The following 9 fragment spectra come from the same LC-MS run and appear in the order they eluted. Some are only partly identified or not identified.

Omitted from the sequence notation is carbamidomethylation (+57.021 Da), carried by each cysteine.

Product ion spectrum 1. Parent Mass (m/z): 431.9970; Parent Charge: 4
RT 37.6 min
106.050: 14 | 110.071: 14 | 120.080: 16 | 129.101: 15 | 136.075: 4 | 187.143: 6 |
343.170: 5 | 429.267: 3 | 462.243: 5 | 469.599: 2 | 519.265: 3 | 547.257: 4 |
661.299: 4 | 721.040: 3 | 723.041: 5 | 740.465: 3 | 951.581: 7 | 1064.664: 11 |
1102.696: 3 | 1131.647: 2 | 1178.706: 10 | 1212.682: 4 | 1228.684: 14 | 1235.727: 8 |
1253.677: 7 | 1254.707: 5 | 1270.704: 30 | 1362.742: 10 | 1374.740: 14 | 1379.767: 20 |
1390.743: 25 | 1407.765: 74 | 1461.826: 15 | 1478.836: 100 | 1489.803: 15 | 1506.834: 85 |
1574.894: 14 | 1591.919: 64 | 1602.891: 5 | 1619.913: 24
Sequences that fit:
1. GREFGNLARIRHVIS (0.99)
Fragment ions: {"1478.84": "a13", "1506.83": "b13", "1407.77": "b12", "1591.92": "a14", "1270.70": "b11", "1390.74": "b12-NH3", "1619.91": "b14", "1379.77": "a12", "120.08": "imm(F)", "1489.80": "b13-NH3", "106.05": "y1", "110.07": "imm(H)", "1064.66": "y9", "1178.71": "y10", "1235.73": "y11", "1253.68": "b11-NH3", "951.58": "y8", "343.17": "b3", "1602.89": "b14-NH3", "547.26": "b5", "661.30": "b6", "519.27": "a5"}

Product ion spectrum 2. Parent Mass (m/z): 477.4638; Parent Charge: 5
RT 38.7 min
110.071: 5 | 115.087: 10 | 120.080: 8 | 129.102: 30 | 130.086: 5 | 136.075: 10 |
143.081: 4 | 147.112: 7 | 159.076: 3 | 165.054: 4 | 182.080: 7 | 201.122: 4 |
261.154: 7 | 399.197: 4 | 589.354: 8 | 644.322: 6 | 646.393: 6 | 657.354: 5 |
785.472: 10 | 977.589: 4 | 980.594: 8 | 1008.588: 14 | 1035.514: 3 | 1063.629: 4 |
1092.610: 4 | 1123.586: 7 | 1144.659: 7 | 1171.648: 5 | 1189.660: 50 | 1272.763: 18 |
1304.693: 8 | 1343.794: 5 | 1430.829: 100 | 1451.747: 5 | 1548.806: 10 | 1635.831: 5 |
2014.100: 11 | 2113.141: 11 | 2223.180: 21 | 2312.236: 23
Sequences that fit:
1. AAQVHLKSPFDPDNKRVKGIY (0.99)
Fragment ions: {"1189.66": "y10", "2312.24": "y20", "2223.18": "y19-H2O", "2113.14": "y18", "2014.10": "y17", "1548.81": "y13", "136.08": "imm(Y)", "115.09": "a2", "120.08": "imm(F)", "1304.69": "y11", "182.08": "y1", "1171.65": "y10-H2O", "1451.75": "y12", "1635.83": "y14", "110.07": "imm(H)", "143.08": "b2", "977.59": "y8", "1092.61": "y9"}
Likely co-fragmented peptide: SAKEQIKWSLLK (3+), giving y1 147.11, b2 159.08, y5 646.39, b6 657.35, y9 1144.66, y10 1272.76, y11 1343.79

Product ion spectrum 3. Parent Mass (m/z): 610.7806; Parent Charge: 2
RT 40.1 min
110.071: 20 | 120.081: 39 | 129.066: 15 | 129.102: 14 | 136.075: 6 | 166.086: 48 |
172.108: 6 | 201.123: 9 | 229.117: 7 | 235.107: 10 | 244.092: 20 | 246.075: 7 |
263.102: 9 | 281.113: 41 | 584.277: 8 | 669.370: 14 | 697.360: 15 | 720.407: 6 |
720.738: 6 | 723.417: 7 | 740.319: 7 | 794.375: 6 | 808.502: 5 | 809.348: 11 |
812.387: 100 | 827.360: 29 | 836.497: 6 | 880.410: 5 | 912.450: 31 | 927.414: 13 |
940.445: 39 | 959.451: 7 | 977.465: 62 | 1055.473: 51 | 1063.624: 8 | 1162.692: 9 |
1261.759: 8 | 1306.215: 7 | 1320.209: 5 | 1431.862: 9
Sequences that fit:
1. AGDPNRESLDF (0.99)
Fragment ions: {"977.47": "y8", "1055.47": "b10", "166.09": "y1", "281.11": "y2", "940.45": "b9", "120.08": "imm(F)", "912.45": "a9", "827.36": "b8", "244.09": "b3", "697.36": "internal-PNRESL", "129.07": "b2", "809.35": "b8-H2O", "201.12": "internal-SL", "263.10": "y2-H2O", "584.28": "internal-PNRES", "959.45": "y8-H2O", "229.12": "internal-LD", "880.41": "y7"}

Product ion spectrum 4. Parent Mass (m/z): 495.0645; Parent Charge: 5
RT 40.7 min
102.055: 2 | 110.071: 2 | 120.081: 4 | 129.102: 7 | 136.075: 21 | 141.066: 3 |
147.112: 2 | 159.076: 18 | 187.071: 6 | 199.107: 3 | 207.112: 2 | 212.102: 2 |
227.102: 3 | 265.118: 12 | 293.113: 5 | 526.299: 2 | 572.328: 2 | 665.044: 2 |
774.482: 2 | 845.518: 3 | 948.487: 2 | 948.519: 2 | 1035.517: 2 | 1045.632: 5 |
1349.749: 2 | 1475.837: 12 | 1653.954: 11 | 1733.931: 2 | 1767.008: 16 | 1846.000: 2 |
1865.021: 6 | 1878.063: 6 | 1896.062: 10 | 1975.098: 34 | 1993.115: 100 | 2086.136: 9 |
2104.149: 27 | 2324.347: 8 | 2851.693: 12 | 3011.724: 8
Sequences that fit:
1. DAYEPEISRLHDSLATERKIK (0.90)
Fragment ions: {"1993.12": "y17", "1975.10": "y17-H2O", "2104.15": "y18-H2O", "136.08": "imm(Y)", "159.08": "a2", "1767.01": "y15", "265.12": "internal-YE-CO", "1896.06": "y16", "129.10": "y1-H2O", "1878.06": "y16-H2O", "187.07": "b2", "293.11": "internal-YE", "1045.63": "y9", "845.52": "y7", "199.11": "internal-EP-CO", "227.10": "internal-EP", "110.07": "imm(H)", "665.04": "y17³⁺", "774.48": "y6", "147.11": "y1", "102.06": "imm(E)"}

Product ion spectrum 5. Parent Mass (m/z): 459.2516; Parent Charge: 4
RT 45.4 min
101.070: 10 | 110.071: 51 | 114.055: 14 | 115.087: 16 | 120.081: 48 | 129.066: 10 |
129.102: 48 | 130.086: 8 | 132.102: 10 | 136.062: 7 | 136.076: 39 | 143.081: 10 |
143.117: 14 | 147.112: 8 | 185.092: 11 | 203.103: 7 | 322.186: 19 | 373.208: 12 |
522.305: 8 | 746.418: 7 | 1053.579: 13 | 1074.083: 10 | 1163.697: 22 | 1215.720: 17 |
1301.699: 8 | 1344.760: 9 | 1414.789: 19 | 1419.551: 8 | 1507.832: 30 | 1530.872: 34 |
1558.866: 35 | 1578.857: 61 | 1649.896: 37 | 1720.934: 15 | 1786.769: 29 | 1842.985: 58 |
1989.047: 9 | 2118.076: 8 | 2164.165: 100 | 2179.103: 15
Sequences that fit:
1. (+42.01)-AAAAYEHLKLHITPEK (0.99)
Fragment ions: {"1578.86": "y13", "110.07": "imm(H)", "129.10": "y1-H2O", "136.08": "imm(Y)", "1649.90": "y14", "1507.83": "y12", "1215.72": "y10", "1720.93": "y15", "114.06": "b1", "373.21": "y3", "185.09": "b2", "1344.76": "y11", "130.09": "y1-NH3", "147.11": "y1"}

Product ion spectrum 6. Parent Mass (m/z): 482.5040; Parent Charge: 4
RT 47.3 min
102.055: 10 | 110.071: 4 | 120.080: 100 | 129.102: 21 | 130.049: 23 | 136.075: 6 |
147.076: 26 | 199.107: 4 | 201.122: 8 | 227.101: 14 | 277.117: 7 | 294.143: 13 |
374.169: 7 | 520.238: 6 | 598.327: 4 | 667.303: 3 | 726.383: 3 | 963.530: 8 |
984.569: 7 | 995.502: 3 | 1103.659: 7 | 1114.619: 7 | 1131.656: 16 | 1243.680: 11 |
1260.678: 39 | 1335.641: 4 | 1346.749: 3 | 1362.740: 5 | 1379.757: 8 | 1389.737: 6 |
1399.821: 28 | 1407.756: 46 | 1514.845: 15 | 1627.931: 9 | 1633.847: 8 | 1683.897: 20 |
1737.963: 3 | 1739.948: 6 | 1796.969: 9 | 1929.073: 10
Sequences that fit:
1. KKLTGKDVNFEFPEFQ (0.90)
Fragment ions: {"120.08": "imm(F)", "1407.76": "b12", "1260.68": "b11", "147.08": "y1", "130.05": "y1-NH3", "129.10": "b2²⁺", "1131.66": "b10", "227.10": "internal-PE", "294.14": "y2", "102.06": "imm(E)", "1379.76": "a12", "1633.85": "b14", "1114.62": "b10-NH3", "984.57": "b9", "277.12": "y2-NH3", "374.17": "internal-EFP", "1103.66": "a10", "520.24": "y4", "1389.74": "b12-H2O", "199.11": "internal-PE-CO", "667.30": "y5"}

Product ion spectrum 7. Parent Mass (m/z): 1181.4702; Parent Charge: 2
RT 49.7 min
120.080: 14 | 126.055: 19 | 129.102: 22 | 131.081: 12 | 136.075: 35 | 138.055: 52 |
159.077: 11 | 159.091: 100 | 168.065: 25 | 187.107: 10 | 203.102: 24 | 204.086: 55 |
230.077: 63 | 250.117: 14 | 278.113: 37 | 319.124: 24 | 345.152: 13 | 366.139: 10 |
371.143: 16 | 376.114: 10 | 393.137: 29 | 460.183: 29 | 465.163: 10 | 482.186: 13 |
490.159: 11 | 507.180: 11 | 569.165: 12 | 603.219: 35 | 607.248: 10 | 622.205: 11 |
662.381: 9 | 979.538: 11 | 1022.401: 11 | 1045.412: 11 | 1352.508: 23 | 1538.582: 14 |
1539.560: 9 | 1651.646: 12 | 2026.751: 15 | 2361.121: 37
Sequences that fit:
1. SAWDFNDNKCNGEIDNYNDA (0.90)
Fragment ions: {"159.09": "imm(W)", "136.08": "imm(Y)", "393.14": "internal-DNY", "460.18": "b4", "319.12": "y3", "1352.51": "b11", "2026.75": "b17-NH3", "120.08": "imm(F)", "1538.58": "b13", "482.19": "y4", "345.15": "b3", "131.08": "a2", "159.08": "b2", "507.18": "internal-DNYN", "1022.40": "b17²⁺", "607.25": "b5", "465.16": "y4-NH3"}

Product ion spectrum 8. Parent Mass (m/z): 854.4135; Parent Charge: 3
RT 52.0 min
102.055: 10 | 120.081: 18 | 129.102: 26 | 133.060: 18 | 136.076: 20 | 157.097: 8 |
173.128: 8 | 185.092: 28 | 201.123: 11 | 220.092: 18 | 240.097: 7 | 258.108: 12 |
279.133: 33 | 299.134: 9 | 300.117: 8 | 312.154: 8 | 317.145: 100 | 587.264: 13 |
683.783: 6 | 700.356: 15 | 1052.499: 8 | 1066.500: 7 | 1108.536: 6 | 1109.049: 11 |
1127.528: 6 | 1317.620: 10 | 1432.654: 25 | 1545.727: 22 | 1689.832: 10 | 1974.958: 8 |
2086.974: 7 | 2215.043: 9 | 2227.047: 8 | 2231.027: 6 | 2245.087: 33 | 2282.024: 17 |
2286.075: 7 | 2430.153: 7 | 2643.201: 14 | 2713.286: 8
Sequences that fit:
1. LSEQELLDCDKVDKACLGGLPSN (0.90)
Fragment ions: {"317.15": "y3", "2245.09": "b20", "185.09": "internal-PS", "220.09": "y2", "133.06": "y1", "700.36": "b6", "587.26": "b5", "258.11": "internal-EQ", "201.12": "b2", "102.06": "imm(E)", "2215.04": "y20-NH3", "299.13": "y3-H2O", "312.15": "b3-H2O", "1974.96": "y18", "300.12": "y3-NH3", "157.10": "internal-PS-CO", "173.13": "a2", "1052.50": "y19²⁺", "2086.97": "y19-NH3", "240.10": "internal-EQ-H2O", "1066.50": "b19²⁺"}

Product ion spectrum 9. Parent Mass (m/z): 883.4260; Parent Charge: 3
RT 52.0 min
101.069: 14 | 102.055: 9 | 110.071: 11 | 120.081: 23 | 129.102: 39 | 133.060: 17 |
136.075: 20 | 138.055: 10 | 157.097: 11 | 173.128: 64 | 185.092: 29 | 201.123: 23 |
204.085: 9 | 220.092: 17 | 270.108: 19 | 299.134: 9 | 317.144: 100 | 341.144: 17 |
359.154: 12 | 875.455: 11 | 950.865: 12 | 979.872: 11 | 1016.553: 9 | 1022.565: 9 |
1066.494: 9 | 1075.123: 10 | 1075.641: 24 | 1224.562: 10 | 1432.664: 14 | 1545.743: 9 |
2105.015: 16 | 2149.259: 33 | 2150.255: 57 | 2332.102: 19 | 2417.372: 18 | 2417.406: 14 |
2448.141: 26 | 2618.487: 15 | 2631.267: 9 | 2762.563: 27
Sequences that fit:
1. SLSEQELLDCDKVDKACLGGLPSN (0.60)
Fragment ions: {"317.14": "y3", "173.13": "a2", "2448.14": "y22", "201.12": "b2", "2332.10": "b21", "220.09": "y2", "133.06": "y1", "101.07": "imm(Q)", "1224.56": "y22²⁺", "102.06": "imm(E)", "299.13": "y3-H2O"}

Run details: Species of origin: Mus musculus. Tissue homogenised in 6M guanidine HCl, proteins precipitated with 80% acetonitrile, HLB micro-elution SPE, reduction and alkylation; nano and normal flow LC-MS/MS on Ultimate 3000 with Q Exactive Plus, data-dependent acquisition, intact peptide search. No protease was used to prepare these peptides.